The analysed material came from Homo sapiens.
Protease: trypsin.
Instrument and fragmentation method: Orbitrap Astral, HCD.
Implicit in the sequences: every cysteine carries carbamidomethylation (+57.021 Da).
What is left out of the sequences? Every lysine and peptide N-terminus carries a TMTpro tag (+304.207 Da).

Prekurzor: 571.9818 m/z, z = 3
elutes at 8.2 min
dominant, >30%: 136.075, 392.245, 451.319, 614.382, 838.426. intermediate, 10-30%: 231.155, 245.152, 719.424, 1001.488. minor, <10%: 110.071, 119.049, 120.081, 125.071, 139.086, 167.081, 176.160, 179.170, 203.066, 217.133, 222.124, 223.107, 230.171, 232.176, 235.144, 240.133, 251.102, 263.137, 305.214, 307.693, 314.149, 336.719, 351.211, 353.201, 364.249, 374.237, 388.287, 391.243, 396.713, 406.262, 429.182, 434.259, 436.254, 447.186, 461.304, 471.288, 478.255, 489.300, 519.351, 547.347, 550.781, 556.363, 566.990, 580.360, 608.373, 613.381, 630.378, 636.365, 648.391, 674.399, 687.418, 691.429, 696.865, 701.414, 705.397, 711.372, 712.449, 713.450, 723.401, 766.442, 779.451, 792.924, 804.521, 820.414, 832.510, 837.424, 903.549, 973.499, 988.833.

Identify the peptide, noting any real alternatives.
SPFSDYVYK (99%)

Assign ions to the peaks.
{"y1": 451.319, "y2": 614.382, "y2(2+)": 307.693, "y3": 713.450, "b1": 392.245, "b2": 489.300, "b3": 636.365, "b4": 723.401, "b5": 838.426, "b6": 1001.488, "b2-H2O": 471.288, "b5-H2O": 820.414, "a1": 364.249, "a2": 461.304, "a3": 608.373, "a6": 973.499, "int. SD": 203.066, "int. YV-CO": 235.144, "int. YV": 263.137, "int. PFSD": 447.186, "immonium F": 120.081, "immonium Y": 136.075, "tag ion": 305.214}

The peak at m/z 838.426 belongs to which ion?
The peak at m/z 838.426 belongs to b5, i.e. the first 5 residues (SPFSD), charge 1+.

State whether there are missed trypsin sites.
None present.

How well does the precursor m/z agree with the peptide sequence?
The calculated m/z is 571.9830, so the error is -2.0 ppm.

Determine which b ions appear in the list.
b1, b2, b3, b4, b5 and b6.